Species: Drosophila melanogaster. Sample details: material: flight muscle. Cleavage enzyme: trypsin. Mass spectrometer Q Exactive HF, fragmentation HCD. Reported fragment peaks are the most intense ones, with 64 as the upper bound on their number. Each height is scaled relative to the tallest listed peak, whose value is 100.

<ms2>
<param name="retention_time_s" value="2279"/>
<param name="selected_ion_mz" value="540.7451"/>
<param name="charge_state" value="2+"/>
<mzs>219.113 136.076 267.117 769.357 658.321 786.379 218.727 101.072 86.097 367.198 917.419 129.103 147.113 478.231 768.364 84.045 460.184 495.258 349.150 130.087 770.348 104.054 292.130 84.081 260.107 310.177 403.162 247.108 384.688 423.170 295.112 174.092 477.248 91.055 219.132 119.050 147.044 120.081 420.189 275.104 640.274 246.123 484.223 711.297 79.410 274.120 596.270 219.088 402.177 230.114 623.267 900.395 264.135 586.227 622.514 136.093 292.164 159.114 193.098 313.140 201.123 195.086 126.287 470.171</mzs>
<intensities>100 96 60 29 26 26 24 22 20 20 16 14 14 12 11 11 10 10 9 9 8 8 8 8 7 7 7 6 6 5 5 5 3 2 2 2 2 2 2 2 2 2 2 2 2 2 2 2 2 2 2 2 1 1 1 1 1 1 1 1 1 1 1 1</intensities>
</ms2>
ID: YMQYQGYK, probability 99%
Modifications: none; Precursor mass error: +1.0 ppm; Bond coverage: 7 of 7; Protein match: Ryanodine receptor (RyR, Q24498); Protein positions: 3028-3035; Organism: Drosophila melanogaster; Stretches of unproven order: none
Peaks accounted for:
84.045  Q-NH3 immonium
84.081  K-NH3 immonium
101.072  Q immonium
104.054  M immonium
129.103  y1-H2O
130.087  y1-NH3
136.076  Y immonium
147.113  y1
260.107  internal-MQ
264.135  internal-QY-CO
267.117  a2
292.130  internal-QY
292.164  y2-H2O
295.112  b2
310.177  y2
349.150  internal-YQG
367.198  y3
420.189  internal-QYQ
423.170  b3
477.248  y4-H2O
478.231  y4-NH3
495.258  y4
658.321  y5
769.357  y6-NH3
786.379  y6
900.395  y7-NH3
917.419  y7